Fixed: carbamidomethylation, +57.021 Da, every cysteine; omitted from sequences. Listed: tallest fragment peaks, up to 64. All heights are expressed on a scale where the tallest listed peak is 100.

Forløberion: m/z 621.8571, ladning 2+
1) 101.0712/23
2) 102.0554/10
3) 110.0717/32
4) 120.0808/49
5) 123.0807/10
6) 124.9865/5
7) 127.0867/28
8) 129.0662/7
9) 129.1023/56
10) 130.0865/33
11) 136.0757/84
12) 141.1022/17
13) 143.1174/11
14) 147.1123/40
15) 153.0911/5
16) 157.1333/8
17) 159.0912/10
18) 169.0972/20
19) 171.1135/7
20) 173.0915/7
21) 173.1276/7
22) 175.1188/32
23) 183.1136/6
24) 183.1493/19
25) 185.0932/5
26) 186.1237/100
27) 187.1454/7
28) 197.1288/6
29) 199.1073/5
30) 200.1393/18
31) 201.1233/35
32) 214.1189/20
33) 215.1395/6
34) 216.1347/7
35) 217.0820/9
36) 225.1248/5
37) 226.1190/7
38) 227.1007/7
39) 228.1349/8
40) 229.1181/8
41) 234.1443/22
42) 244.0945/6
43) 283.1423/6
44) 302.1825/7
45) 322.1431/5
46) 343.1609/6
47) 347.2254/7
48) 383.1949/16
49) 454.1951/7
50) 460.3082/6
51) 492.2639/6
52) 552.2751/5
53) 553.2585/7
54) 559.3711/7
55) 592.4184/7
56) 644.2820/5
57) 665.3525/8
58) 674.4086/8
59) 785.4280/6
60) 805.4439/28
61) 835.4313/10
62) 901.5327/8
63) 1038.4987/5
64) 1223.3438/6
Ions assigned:
immonium Q 101.0712
y1-H2O+ 129.1023
y1-NH3+ 130.0865
y1+ 147.1123
a2+ 186.1237
b2+ 214.1189
y2-H2O+ 216.1347
int. GAV 228.1349
y2+ 234.1443
int. GAVD 343.1609
y3+ 347.2254
y4+ 460.3082
b6-NH3+ 552.2751
y5+ 559.3711
y6+ 674.4086
y9+ 901.5327
ID: NVQGAVDVLLSK
Confidence: 99%
PTMs: none
Molecular formula: C54H95N15O18
Monoisotopic mass: 1241.6980 Da
Precursor mass error: +1.4 ppm
Intensity explained: 36%
Cleavages seen: 8 of 11
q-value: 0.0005
Protein match: V-type proton ATPase subunit G (PHATR_44050, B5Y573)
Organism: Phaeodactylum tricornutum
Order taken from the database: N1-V2, G4-V6

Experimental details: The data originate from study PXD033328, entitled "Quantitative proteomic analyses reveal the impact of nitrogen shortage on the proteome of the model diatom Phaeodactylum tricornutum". Sample from Phaeodactylum tricornutum. Recorded for this sample: strain: Pt1 CCMP2561; material: cells; time: 7 days. Protease used: trypsin. Mass spectrometer: Q Exactive HF. Fragmentation method: HCD.